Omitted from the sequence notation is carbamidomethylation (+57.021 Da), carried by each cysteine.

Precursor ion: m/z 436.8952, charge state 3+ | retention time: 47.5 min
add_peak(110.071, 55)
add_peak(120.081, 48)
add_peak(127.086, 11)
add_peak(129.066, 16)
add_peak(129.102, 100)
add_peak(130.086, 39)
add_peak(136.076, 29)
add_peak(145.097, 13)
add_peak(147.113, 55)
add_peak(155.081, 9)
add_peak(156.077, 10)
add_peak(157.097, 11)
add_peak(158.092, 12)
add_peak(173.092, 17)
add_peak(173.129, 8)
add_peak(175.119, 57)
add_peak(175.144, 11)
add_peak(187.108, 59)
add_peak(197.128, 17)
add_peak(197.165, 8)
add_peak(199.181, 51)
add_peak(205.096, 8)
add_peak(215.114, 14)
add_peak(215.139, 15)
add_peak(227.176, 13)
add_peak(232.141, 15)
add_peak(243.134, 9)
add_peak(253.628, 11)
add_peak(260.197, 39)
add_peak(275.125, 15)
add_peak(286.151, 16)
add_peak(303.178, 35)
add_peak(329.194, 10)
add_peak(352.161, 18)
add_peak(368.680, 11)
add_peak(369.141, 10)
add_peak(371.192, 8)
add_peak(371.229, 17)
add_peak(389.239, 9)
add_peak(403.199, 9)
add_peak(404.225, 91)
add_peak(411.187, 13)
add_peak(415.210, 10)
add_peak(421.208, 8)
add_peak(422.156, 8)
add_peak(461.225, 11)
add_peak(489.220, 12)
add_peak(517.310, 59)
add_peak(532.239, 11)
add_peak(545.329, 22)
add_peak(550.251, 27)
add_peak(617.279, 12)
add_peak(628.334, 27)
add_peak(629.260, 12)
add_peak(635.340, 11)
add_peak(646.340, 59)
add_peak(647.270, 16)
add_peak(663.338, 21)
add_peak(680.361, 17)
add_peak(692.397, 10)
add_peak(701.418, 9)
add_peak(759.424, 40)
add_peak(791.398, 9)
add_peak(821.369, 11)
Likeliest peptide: DVHHQFGVELK 99%
Mods: none
Elemental formula: C59H89N17O17
Calculated mass: 1307.6622 Da
Mass error: +1.2 ppm
Intensity explained: 39%
Backbone bonds with an ion: 8 of 10
Interpreted peaks:
| m/z | ion |
|---|---|
| 129.102 | y1-H2O |
| 187.108 | a2 |
| 110.071 | imm(H) |
| 147.113 | y1 |
| 120.081 | imm(F) |
| 260.197 | y2 |
| 130.086 | y1-NH3 |
| 550.251 | internal HHQF |
| 545.329 | y5 |
| 352.161 | b3 |
| 371.229 | y3-H2O |
| 411.187 | b7^2+ |
| 617.279 | b5 |
| 489.220 | b4 |
| 461.225 | a4 |
| 821.369 | b7 |
| 692.397 | y6 |
| 389.239 | y3 |

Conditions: The protease here was trypsin. The mass spectrometer used was Orbitrap Exploris 480, with HCD as the fragmentation method.